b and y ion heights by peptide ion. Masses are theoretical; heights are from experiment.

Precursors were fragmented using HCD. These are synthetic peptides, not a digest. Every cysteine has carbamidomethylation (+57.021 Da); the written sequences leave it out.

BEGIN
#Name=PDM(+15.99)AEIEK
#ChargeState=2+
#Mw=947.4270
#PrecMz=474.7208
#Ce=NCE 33
Peak m/z,Int.,label
147.11,999,y1
213.09,478,b2
276.16,369,y2
360.12,445,b3
389.24,369,y3
431.16,195,b4
518.28,217,y4
560.20,760,b5
589.32,358,y5
673.29,141,b6
736.35,337,y6
851.38,695,y7
END

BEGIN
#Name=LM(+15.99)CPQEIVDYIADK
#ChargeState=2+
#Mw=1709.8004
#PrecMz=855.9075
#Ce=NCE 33
Peak m/z,Int.,label
147.11,190,y1
261.13,999,b2
262.14,280,y2
333.18,539,y3
421.16,430,b3
446.26,180,y4
518.21,20,b4
609.32,290,y5
645.83,240,y11 2+
724.35,320,y6
725.85,260,y12 2+
775.31,90,b6
799.37,30,y13 2+
823.42,330,y7
888.40,40,b7
936.50,230,y8
987.46,20,b8
1065.55,180,y9
1102.49,30,b9
1193.60,80,y10
1265.55,20,b10
1290.66,689,y11
1450.69,220,y12
END

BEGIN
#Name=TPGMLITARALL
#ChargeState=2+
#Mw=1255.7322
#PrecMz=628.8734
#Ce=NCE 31
Peak m/z,Int.,label
132.10,30,y1
199.11,230,b2
245.19,40,y2
256.13,310,b3
387.17,310,b4
471.27,70,b9 2+
472.32,60,y4
500.25,210,b5
506.78,190,b10 2+
543.36,180,y5
563.33,220,b11 2+
578.35,609,y11 2+
613.34,90,b6
644.41,879,y6
757.49,999,y7
785.42,10,b8
870.58,789,y8
1001.62,170,y9
1012.56,50,b10
1058.64,519,y10
1125.64,30,b11
1155.69,40,y11
END

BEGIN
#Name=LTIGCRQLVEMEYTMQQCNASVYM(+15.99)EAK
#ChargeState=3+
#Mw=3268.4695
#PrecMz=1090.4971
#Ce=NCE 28
Peak m/z,Int.,label
147.11,220,y1
218.15,230,y2
347.19,190,y3
494.23,420,y4
585.82,330,b10 2+
651.34,160,b11 2+
657.29,999,y5
715.86,310,b12 2+
722.81,120,y12 2+
756.36,290,y6
843.39,889,y7
847.92,140,b14 2+
914.43,440,y8
942.52,350,b8
1028.47,450,y9
1041.59,789,b9
1170.63,579,b10
1178.53,140,b19 2+
1188.50,679,y10
1301.67,450,b11
1316.56,400,y11
1430.71,579,b12
1444.62,220,y12
1575.66,180,y13
1593.78,290,b13
1694.82,120,b14
1825.86,180,b15
END

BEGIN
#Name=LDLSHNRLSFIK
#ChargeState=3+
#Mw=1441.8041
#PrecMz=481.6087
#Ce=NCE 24
Peak m/z,Int.,label
147.11,80,y1
229.12,210,b2
342.20,20,b3
418.72,10,b7 2+
439.27,50,y7 2+
475.26,10,b8 2+
507.80,190,y8 2+
518.78,30,b9 2+
551.31,440,y9 2+
592.31,140,b10 2+
607.85,929,y10 2+
648.86,80,b11 2+
665.37,999,y11 2+
1183.62,30,b10
END

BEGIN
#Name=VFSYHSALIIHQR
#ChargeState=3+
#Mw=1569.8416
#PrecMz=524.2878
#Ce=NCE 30
Peak m/z,Int.,label
175.12,90,y1
220.62,90,y3 2+
247.14,180,b2
277.16,120,y4 2+
303.18,130,y2
333.71,30,y5 2+
334.18,30,b3
440.24,490,y3
469.28,100,y8 2+
537.81,629,y9 2+
553.32,500,y4
619.34,180,y10 2+
662.86,999,y11 2+
666.40,240,y5
736.39,629,y12 2+
779.49,130,y6
792.37,70,b7
850.53,190,y7
905.45,150,b8
937.56,430,y8
1018.54,100,b9
1074.62,20,y9
1131.62,20,b10
END

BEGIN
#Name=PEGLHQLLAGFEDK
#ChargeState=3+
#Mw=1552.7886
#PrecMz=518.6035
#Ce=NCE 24
Peak m/z,Int.,label
147.11,60,y1
227.10,140,b2
262.14,230,y2
267.64,70,b5 2+
284.12,20,b3
331.67,999,b6 2+
333.66,30,y6 2+
388.21,899,b7 2+
390.20,40,y7 2+
391.18,40,y3
397.21,30,b4
444.75,440,b8 2+
446.74,20,y8 2+
480.27,180,b9 2+
508.78,80,b10 2+
510.77,100,y9 2+
534.27,300,b5
538.25,50,y4
579.30,80,y10 2+
582.31,30,b11 2+
595.27,400,y5
646.84,110,b12 2+
662.33,130,b6
664.35,470,y12 2+
666.31,769,y6
704.35,70,b13 2+
728.88,380,y13 2+
775.41,140,b7
779.39,569,y7
888.49,40,b8
892.48,280,y8
959.53,20,b9
1016.55,30,b10
1020.54,50,y9
END

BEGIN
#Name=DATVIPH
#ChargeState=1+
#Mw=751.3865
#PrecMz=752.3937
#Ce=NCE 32
Peak m/z,Int.,label
156.08,290,y1
187.07,30,b2
253.13,999,y2
288.12,250,b3
366.21,50,y3
387.19,230,b4
500.27,30,b5
END